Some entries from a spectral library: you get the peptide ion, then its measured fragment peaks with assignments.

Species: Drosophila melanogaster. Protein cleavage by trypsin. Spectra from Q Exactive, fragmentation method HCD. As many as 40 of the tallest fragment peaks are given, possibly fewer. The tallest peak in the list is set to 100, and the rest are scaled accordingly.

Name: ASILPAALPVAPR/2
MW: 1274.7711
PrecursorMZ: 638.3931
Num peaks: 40
101.071 11
102.055 9
110.072 18
120.081 38
129.102 23
130.087 10
136.076 17
141.102 6
147.113 15
159.076 6 b2
159.092 7
159.113 15
169.097 10
173.129 7
175.119 7 y1
178.050 7
183.113 6
183.149 9
187.144 50
197.129 6
201.123 32
204.134 7
211.144 7
215.139 10
217.082 9
240.134 19 internal PAA
249.123 16
254.150 54 b3-H2O
255.149 8
272.160 23 b3
277.118 20
279.098 7
325.223 7
353.219 9 internal LPAA
446.278 6 y9++
539.330 33 y5
652.417 6 y6
723.453 10 y7
794.493 9 y8
891.541 100 y9
Conf.: 0.99

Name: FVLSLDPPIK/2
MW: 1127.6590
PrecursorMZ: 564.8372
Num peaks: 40
110.071 5
120.081 64 immonium F
129.102 4 y1-H2O
130.086 3 y1-NH3
136.075 5
147.113 6 y1
173.128 3 internal LS-CO
183.149 2
185.164 3
195.113 2 internal PP
201.123 4 internal LS
219.149 67 a2
223.107 3
247.144 28 b2
251.150 2
260.196 3 y2
268.129 4
286.139 3
308.196 5 internal PPI
324.154 2
326.206 9
357.249 11 y3
361.244 2
399.222 2
429.238 3
436.291 5 y4-H2O
448.274 2
454.302 100 y4
501.245 6
545.329 15
569.324 2 y5
586.333 3
614.329 11
644.395 3
682.410 3 y6
711.383 2
736.417 2
769.444 15 y7
882.529 21 y8
937.475 3
Conf.: 0.99

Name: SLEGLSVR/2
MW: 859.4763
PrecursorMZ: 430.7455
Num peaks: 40
101.071 10
102.055 17 immonium E
110.072 20
115.087 8
120.081 35
129.102 54
130.086 16
136.076 57
141.066 14
143.118 9
147.113 25
158.092 11 y1-NH3
159.076 11
159.092 7
169.133 7
173.128 100 a2
175.119 41 y1
185.092 10
185.165 7
187.071 10
187.144 15
197.128 10
201.123 36 b2
207.112 13
208.953 10
215.139 8
248.160 8
292.164 7
302.098 9
333.189 8
358.161 6
361.216 8 y3
404.226 13
444.282 8
531.325 30 y5
593.285 7
595.282 9
650.307 20
660.367 48 y6
795.423 9
Conf.: 0.85
Not ruled out: SLERIDK (confidence 0.10)

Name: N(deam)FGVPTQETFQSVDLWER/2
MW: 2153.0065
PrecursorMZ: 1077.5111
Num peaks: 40
101.071 12 immonium Q
110.072 7
120.081 18 immonium F
129.102 20
136.076 13
147.113 7
155.082 8
171.113 10 internal PT-CO
175.119 16 y1
181.097 7 internal PT-H2O
199.107 9 internal PT
201.123 8
217.098 6
230.113 10 internal TQ
235.107 36 a2
258.108 7 internal QE
263.102 43 b2
304.161 13 y2
309.156 18 internal PTQ-H2O
320.124 100 b3
327.166 17 internal PTQ
391.197 31 a4
419.190 8 b4
456.208 21 internal PTQE
490.241 16 y3
539.247 7
557.256 8 internal PTQET
603.324 34 y4
718.352 17 y5
817.418 9 y6
859.912 8 y14-NH3++
868.419 19 y14++
904.449 31 y7
1015.486 8 y8-NH3
1032.510 19 y8
1179.582 21 y9
1280.626 28 y10
1409.672 20 y11
1537.730 8 y12
1735.830 49 y14
Conf.: 0.95

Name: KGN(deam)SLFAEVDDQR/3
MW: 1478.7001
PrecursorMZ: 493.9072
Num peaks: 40
102.055 31 immonium E
110.072 10
120.081 87 immonium F
129.102 10
136.076 6
157.133 22
173.092 6 internal AE-CO
175.119 16 y1
183.113 14 internal SL-H2O
185.127 8
187.071 5
200.139 7
201.087 14 internal AE
201.123 7 internal SL
219.148 5
229.117 6 internal EV
255.146 4
285.166 4 y2-H2O
286.150 12 y2-NH3
300.155 16 internal AEV
301.152 7 b3
303.177 100 y2
388.182 5 b4
392.718 4
418.204 20 y3
441.246 15
483.255 10 b5-H2O
501.266 34 b5
533.231 51 y4
630.324 6 b6-H2O
632.299 38 y5
648.334 26 b6
719.370 17 b7
743.329 7 y6-H2O
760.418 5
761.336 19 y6
784.429 11
832.377 12 y7
848.416 12 b8
881.484 19
Conf.: 0.98